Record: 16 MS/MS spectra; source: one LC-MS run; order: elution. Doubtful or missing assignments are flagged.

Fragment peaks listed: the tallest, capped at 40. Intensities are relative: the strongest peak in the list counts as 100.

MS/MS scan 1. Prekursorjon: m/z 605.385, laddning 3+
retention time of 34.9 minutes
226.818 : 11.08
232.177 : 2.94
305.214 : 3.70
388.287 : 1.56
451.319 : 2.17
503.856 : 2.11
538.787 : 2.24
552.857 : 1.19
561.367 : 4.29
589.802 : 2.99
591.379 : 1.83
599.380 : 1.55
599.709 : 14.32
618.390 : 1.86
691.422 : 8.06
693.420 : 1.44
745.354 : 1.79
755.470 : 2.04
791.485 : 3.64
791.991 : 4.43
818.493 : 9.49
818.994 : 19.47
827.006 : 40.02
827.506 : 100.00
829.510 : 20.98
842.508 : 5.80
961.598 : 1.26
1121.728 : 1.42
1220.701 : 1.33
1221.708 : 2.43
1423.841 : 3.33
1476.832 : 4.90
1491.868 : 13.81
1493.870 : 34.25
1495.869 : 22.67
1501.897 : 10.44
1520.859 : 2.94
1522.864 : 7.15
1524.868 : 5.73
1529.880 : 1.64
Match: [TMTpro]-K[TMTpro]IRDNQK[TMTpro]
Probability: 0.65
Alternatives: anything else, 0.35
Labelled peaks:
- tag ion, 305.214
- y1, 451.319
- b3^2, 503.856
- b4-NH3^2, 552.857
- b4^2, 561.367
- precursor-H2O^3, 599.380
- precursor-NH3^3, 599.709
- b5^2, 618.390
- y3, 693.420
- b4, 1121.728

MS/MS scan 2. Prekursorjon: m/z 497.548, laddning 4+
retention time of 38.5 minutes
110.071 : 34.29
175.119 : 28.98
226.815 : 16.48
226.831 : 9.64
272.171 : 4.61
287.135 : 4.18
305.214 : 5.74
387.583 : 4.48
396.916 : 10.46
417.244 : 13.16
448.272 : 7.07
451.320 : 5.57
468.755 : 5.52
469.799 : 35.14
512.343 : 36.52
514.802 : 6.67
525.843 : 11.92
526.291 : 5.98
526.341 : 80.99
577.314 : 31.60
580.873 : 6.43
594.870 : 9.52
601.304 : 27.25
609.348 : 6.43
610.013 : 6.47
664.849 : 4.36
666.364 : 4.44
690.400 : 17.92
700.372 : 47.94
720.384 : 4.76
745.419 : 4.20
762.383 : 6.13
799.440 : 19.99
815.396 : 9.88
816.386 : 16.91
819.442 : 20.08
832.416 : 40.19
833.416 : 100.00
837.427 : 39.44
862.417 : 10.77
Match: [TMTpro]-K[TMTpro]GSGIHVVSNQPR
Probability: 0.99
Monoisotopic mass: 1986.1620 Da
Labelled peaks:
- immonium H, 110.071
- y1, 175.119
- y2, 272.171
- tag ion, 305.214
- b6^3, 396.916
- y8^2, 468.755
- b4^2, 469.799
- b5^2, 526.341
- b6^2, 594.870
- y5, 601.304
- y6, 700.372
- y7, 799.440

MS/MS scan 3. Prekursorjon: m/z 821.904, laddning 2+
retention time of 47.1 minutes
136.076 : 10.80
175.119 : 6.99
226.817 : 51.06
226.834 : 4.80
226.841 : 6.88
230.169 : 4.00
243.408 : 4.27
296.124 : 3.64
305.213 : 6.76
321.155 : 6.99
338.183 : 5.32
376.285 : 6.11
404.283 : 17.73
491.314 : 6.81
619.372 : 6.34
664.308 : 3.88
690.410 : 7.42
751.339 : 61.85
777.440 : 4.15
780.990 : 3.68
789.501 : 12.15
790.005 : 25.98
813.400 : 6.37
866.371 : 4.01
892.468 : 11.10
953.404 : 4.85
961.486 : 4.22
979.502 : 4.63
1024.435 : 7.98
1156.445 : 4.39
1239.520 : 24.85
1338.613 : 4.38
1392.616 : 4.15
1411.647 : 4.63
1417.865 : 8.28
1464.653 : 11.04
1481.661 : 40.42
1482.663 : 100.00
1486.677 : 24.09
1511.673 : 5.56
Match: [TMTpro]-VSQASDSYYYR
Probability: 0.99
Monoisotopic mass: 1641.7959 Da
Labelled peaks:
- immonium Y, 136.076
- y1, 175.119
- tag ion, 305.213
- y2-NH3, 321.155
- y2, 338.183
- a1, 376.285
- b1, 404.283
- b2, 491.314
- b3, 619.372
- y4, 664.308
- b4, 690.410
- y5, 751.339
- b5, 777.440
- y6, 866.371
- b6, 892.468
- y7, 953.404
- b7-H2O, 961.486
- b7, 979.502
- y8, 1024.435
- y10, 1239.520

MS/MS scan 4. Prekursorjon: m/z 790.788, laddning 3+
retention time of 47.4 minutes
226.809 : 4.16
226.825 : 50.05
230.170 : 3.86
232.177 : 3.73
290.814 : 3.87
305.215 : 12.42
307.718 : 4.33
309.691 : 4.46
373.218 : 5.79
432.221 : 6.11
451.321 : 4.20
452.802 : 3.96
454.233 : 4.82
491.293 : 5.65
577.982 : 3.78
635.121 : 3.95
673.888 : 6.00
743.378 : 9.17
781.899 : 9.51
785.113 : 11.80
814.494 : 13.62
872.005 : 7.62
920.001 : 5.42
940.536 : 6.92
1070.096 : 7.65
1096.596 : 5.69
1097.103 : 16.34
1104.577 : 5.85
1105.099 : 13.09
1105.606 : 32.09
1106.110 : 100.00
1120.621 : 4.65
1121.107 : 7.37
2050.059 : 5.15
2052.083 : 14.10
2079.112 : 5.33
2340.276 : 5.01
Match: [TMTpro]-WHDNK[TMTpro]EFK[TMTpro]PTR
Probability: 0.90
Monoisotopic mass: 2369.3426 Da
Labelled peaks:
- tag ion, 305.215
- y3, 373.218
- b1, 491.293
- b3, 743.378
- precursor-NH3^3, 785.113
- y8^2, 814.494
- y9^2, 872.005
- y10^2, 940.536

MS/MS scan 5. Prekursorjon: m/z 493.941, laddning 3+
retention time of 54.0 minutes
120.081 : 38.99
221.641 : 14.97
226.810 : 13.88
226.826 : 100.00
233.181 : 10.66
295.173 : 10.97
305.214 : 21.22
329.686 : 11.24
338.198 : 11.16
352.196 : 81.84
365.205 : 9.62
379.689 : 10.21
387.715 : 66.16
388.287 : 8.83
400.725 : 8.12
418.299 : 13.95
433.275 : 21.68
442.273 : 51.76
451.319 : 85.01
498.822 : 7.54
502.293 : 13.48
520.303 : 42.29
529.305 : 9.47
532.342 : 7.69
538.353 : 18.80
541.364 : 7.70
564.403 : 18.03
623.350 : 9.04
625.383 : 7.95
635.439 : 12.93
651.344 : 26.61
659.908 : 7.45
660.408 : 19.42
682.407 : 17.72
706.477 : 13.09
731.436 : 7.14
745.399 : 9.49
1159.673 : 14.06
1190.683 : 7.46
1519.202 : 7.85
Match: [TMTpro]-QSMFGSSK[TMTpro]
Probability: 0.98
Monoisotopic mass: 1478.8048 Da
Labelled peaks:
- immonium F, 120.081
- tag ion, 305.214
- b1, 433.275
- y1, 451.319
- b2-H2O, 502.293
- b2, 520.303
- y2, 538.353
- a3, 623.350
- y3, 625.383
- b3, 651.344
- y4, 682.407

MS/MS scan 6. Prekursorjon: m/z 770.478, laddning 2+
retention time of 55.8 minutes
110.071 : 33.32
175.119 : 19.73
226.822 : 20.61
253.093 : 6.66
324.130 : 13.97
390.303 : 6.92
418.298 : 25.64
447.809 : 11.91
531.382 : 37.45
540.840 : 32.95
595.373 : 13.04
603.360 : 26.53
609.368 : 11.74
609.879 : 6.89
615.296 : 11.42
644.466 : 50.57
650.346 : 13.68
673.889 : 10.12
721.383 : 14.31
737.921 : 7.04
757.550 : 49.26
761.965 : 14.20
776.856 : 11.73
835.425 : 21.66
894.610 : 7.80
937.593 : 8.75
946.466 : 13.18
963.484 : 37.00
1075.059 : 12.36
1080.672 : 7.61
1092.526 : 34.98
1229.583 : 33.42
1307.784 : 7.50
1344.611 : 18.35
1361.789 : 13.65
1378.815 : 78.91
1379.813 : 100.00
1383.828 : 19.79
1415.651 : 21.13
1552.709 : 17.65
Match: [TMTpro]-AK[TMTpro]EPALFR
Probability: 0.90
Monoisotopic mass: 1538.9430 Da
Labelled peaks:
- y1, 175.119
- y5, 603.360
- b6^2, 609.879
- precursor-NH3^2, 761.965
- b3, 937.593
Likely also present: [TMTpro]-ILILHADHEQNASTSTVR (3+, m/z 770.42): b2 531.382, b3 644.466, y6 650.346, y7 721.383, b4 757.550, y8 835.425, b5 894.610, y9 963.484, b7 1080.672, y10 1092.526, y11 1229.583, y12 1344.611, y13 1415.651, y14 1552.709

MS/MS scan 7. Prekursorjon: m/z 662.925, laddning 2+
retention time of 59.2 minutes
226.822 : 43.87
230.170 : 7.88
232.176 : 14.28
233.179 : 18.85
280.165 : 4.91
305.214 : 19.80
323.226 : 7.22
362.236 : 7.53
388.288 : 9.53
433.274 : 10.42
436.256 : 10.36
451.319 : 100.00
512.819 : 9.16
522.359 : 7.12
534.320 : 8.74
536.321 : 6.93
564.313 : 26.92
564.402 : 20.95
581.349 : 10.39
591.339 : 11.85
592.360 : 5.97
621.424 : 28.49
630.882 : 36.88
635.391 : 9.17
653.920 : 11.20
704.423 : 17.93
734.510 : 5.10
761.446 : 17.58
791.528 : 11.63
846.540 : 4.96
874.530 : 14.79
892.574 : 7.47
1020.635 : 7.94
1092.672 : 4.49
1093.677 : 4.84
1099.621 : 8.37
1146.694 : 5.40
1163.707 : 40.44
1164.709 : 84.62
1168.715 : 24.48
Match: [TMTpro]-GATGLGLK[TMTpro]
Probability: 0.99
Monoisotopic mass: 1323.8371 Da
Labelled peaks:
- tag ion, 305.214
- b1, 362.236
- b2, 433.274
- y1, 451.319
- b3, 534.320
- y2, 564.402
- b4, 591.339
- y3, 621.424
- precursor-H2O^2, 653.920
- b5, 704.423
- y4, 734.510
- b6, 761.446
- y5, 791.528
- a7, 846.540
- b7, 874.530
- y6, 892.574

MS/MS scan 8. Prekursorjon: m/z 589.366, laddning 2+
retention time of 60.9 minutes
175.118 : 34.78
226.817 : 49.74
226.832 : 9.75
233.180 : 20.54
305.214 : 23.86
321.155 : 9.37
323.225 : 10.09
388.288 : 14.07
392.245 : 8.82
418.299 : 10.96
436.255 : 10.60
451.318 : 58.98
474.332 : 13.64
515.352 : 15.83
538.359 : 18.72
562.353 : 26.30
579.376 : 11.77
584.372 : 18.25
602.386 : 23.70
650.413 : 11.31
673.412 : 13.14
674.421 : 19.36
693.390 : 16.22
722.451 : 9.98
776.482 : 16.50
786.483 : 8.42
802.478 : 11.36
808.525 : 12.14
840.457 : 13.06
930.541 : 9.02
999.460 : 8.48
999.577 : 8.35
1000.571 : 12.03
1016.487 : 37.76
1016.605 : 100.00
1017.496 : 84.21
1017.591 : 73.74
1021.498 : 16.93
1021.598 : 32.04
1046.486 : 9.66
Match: [TMTpro]-SLGLTLNR
Probability: 0.80
Alternatives: anything else, 0.20
Labelled peaks:
- y1, 175.118
- tag ion, 305.214
- b1, 392.245
- b3, 562.353
- b5, 776.482
- y7, 786.483

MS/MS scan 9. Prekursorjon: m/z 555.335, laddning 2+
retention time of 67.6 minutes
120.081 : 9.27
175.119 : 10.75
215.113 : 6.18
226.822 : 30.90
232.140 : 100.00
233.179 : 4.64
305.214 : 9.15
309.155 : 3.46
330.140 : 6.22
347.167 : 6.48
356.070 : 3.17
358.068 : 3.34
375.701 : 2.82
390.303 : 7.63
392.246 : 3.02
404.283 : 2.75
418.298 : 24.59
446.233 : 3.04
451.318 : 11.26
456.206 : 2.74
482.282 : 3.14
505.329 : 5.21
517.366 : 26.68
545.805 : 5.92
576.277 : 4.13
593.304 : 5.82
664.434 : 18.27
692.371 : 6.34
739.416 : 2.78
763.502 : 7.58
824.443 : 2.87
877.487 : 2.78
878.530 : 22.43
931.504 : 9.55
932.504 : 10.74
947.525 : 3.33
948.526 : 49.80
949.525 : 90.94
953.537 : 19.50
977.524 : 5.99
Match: [TMTpro]-LVFVDGR
Probability: 0.99
Monoisotopic mass: 1108.6565 Da
Labelled peaks:
- immonium F, 120.081
- y1, 175.119
- y2-NH3, 215.113
- y2, 232.140
- tag ion, 305.214
- y3-NH3, 330.140
- y3, 347.167
- a1, 390.303
- b1, 418.298
- y4, 446.233
- b2, 517.366
- y5-NH3, 576.277
- y5, 593.304
- b3, 664.434
- y6, 692.371
- b4, 763.502
- b5, 878.530

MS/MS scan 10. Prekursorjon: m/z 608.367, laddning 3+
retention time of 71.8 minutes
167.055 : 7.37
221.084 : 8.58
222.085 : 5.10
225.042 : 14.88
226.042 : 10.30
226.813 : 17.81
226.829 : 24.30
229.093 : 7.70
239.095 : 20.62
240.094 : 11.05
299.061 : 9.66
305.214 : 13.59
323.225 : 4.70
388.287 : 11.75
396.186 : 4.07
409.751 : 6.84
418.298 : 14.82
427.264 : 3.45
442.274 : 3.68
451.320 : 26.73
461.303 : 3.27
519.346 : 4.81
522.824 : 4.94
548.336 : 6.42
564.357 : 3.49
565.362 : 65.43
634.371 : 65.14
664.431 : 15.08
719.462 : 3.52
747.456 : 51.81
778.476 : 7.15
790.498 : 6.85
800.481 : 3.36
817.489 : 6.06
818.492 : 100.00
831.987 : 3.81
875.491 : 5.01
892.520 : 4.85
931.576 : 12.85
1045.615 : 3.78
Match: [TMTpro]-LTDLAINNVNK[TMTpro]
Probability: 0.50
Alternatives: [TMTpro]-LTDLALNNVNK[TMTpro], 0.50
Labelled peaks, taking the likeliest candidate:
- int. NN, 229.093
- tag ion, 305.214
- b1, 418.298
- y1, 451.320
- b2, 519.346
- y2-NH3, 548.336
- y2, 565.362
- b3, 634.371
- y3, 664.431
- a4, 719.462
- b4, 747.456
- y4, 778.476
- a5, 790.498
- b5-H2O, 800.481
- b5, 818.492
- y5-NH3, 875.491
- y5, 892.520
- b6, 931.576
- b7, 1045.615

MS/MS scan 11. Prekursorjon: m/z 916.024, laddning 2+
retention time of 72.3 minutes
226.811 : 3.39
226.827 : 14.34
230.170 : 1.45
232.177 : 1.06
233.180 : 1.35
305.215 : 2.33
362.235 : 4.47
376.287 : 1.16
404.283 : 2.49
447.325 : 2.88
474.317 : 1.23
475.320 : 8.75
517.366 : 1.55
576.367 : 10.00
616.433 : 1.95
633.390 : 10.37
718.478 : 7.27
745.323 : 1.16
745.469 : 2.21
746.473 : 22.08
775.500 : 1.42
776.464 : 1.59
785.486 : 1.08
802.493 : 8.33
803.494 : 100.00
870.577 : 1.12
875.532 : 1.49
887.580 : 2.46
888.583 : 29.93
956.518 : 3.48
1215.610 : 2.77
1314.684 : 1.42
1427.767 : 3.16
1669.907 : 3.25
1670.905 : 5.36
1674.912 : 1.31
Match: [TMTpro]-VLVC[Carbamidomethyl]VPVGATQVER
Probability: 0.90
Monoisotopic mass: 1830.0358 Da
Labelled peaks:
- tag ion, 305.215
- a1, 376.287
- b1, 404.283
- b2, 517.366
- b3, 616.433
- b4, 776.464
- b5, 875.532
- y9, 956.518
- y11, 1215.610
- y12, 1314.684
- y13, 1427.767

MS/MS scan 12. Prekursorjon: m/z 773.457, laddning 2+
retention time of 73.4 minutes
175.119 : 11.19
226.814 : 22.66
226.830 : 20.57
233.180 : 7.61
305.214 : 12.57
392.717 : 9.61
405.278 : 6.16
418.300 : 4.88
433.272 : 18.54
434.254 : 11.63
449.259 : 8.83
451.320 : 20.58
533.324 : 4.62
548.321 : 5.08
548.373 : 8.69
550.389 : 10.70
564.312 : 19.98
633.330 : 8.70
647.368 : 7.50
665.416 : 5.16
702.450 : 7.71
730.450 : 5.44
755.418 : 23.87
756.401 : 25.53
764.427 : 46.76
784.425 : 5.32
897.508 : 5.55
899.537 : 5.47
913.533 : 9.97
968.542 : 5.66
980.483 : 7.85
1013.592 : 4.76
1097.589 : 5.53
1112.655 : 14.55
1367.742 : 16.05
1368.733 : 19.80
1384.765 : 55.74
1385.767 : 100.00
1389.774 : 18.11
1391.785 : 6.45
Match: [TMTpro]-EVNHLFTIIR
Probability: 0.99
Monoisotopic mass: 1544.9000 Da
Labelled peaks:
- y1, 175.119
- tag ion, 305.214
- b1, 434.254
- b5^2, 449.259
- b2, 533.324
- y9-NH3^2, 548.321
- b7-H2O^2, 564.312
- b3, 647.368
- b4, 784.425
- b5, 897.508
- y7, 899.537
- y8, 1013.592
- y9, 1112.655

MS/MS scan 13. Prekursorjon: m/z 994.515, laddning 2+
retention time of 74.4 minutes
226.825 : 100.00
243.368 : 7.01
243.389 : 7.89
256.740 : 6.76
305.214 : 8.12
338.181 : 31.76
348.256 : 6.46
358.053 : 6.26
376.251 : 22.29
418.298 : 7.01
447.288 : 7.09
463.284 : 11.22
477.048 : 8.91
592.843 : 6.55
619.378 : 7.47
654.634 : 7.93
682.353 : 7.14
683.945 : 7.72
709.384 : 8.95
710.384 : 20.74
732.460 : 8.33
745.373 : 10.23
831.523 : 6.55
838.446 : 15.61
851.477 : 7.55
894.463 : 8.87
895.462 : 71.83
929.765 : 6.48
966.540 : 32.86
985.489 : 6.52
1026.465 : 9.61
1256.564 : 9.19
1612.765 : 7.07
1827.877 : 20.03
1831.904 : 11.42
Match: [TMTpro]-ASLGVVMAAGGYPGDYR
Probability: 0.90
Monoisotopic mass: 1987.0158 Da
Labelled peaks:
- tag ion, 305.214
- y2, 338.181
- a1, 348.256
- b1, 376.251
- b2, 463.284
- b5, 732.460
- b6, 831.523
- y10, 1026.465
- y12, 1256.564
- y16, 1612.765

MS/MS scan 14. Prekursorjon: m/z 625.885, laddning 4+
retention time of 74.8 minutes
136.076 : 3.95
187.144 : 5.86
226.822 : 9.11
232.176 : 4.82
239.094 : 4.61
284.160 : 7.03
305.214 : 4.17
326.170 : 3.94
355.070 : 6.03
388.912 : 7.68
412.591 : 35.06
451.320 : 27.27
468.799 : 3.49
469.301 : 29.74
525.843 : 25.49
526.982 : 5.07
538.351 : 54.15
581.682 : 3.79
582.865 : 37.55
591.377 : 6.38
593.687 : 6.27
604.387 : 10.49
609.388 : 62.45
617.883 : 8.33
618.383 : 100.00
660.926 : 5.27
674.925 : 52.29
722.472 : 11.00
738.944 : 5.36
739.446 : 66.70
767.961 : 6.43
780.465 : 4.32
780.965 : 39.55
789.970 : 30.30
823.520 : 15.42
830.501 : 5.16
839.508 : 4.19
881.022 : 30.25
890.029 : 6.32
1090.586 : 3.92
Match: [TMTpro]-AEK[TMTpro]INALETVTIASK[TMTpro]
Probability: 0.99
Monoisotopic mass: 2499.5094 Da
Labelled peaks:
- tag ion, 305.214
- y1, 451.320
- b3^2, 469.301
- b4^2, 525.843
- y2, 538.351
- b5^2, 582.865
- y3-H2O, 591.377
- y3, 609.388
- b6^2, 618.383
- b7^2, 674.925
- y4, 722.472
- b8^2, 739.446
- b9-H2O^2, 780.965
- b9^2, 789.970
- y5, 823.520
- b10-H2O^2, 830.501
- b10^2, 839.508
- b11-H2O^2, 881.022
- b11^2, 890.029

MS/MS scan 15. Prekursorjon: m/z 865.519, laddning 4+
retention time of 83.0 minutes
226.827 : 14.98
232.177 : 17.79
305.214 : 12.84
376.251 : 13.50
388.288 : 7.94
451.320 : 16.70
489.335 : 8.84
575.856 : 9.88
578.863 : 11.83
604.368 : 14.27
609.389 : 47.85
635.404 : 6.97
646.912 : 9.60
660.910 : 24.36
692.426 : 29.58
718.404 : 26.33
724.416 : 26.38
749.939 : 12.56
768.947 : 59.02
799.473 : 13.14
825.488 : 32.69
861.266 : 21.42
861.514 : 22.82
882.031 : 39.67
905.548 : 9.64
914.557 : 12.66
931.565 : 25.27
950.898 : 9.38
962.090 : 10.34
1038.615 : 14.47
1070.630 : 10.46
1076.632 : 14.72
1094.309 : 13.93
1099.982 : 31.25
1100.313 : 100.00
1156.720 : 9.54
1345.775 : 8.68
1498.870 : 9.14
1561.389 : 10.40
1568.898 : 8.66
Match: [TMTpro]-ALNDK[TMTpro]GITDILVVDNLK[TMTpro]DGTK[TMTpro]
Probability: 0.99
Monoisotopic mass: 3458.0502 Da
Labelled peaks:
- tag ion, 305.214
- b1, 376.251
- y1, 451.320
- b2, 489.335
- b5^2, 575.856
- y5^2, 578.863
- b6^2, 604.368
- y3, 609.389
- y6^2, 635.404
- b7^2, 660.910
- y7^2, 692.426
- b4, 718.404
- y4, 724.416
- y8^2, 749.939
- b9^2, 768.947
- y9^2, 799.473
- b10^2, 825.488
- precursor-NH3^4, 861.266
- precursor-NH3^4 isotope, 861.514
- b11^2, 882.031
- y11^2, 905.548
- y17^3, 914.557
- b12^2, 931.565
- b18^3, 950.898
- y12^2, 962.090
- b14^2, 1038.615
- y5, 1156.720
- y8, 1498.870

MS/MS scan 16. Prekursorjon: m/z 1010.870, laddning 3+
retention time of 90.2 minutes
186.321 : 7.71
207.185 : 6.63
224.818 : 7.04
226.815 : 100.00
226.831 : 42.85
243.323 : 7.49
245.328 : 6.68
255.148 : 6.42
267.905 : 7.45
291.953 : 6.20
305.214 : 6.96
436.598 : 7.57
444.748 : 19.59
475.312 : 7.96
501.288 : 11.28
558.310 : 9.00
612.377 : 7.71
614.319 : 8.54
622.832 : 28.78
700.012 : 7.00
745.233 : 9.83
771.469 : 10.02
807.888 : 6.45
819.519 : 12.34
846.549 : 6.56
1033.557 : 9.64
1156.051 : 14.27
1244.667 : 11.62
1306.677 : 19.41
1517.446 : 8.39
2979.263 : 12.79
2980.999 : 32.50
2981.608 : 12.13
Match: [TMTpro]-IGHFELNEPAAQISWFDTPLALTR
Probability: 0.90
Monoisotopic mass: 3029.5935 Da
Labelled peaks:
- tag ion, 305.214
- b5^2, 444.748
- b2, 475.312
- b6^2, 501.288
- b7^2, 558.310
- b3, 612.377
- b8-NH3^2, 614.319
- b8^2, 622.832
- y7, 771.469
- y9, 1033.557
- b8, 1244.667
- y11, 1306.677

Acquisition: Proteins were cut into peptides with trypsin. Acquisition was done on Orbitrap Fusion Lumos.